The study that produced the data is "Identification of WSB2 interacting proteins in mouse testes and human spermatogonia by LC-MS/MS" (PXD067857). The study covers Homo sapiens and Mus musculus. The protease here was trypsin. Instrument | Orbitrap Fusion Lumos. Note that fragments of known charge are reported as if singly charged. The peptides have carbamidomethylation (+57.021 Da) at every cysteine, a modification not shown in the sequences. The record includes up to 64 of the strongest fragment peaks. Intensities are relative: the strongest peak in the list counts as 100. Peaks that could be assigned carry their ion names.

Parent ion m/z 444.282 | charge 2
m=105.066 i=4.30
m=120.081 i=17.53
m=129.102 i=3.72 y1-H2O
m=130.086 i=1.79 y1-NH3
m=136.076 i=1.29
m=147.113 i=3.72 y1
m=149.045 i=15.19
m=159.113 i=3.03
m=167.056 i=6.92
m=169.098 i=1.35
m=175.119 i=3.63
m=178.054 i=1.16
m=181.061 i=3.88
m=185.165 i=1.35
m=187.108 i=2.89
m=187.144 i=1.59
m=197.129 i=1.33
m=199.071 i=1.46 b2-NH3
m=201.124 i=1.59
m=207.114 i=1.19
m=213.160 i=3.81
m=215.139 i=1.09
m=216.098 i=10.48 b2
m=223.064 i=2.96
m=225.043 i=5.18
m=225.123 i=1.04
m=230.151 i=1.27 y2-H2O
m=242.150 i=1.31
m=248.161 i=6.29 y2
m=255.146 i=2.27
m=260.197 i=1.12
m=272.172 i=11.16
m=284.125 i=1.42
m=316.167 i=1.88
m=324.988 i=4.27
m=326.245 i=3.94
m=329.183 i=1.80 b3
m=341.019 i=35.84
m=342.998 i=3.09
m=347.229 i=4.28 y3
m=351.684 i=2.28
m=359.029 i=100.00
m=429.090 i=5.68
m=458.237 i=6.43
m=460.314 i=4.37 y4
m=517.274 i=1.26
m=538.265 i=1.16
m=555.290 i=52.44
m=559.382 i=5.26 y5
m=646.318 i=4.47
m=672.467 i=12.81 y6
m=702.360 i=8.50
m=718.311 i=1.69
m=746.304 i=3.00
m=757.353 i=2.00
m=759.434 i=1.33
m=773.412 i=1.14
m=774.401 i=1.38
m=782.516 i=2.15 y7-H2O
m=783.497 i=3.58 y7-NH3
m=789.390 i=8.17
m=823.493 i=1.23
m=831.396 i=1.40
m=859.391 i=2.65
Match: SQLVLVTK, probability 90%
Formula: C40H74N10O12 | Theoretical neutral mass: 886.5488 Da | Bonds covered: 6 of 7 | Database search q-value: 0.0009 | Taxon: Homo sapiens | Observed mass: 886.549 Da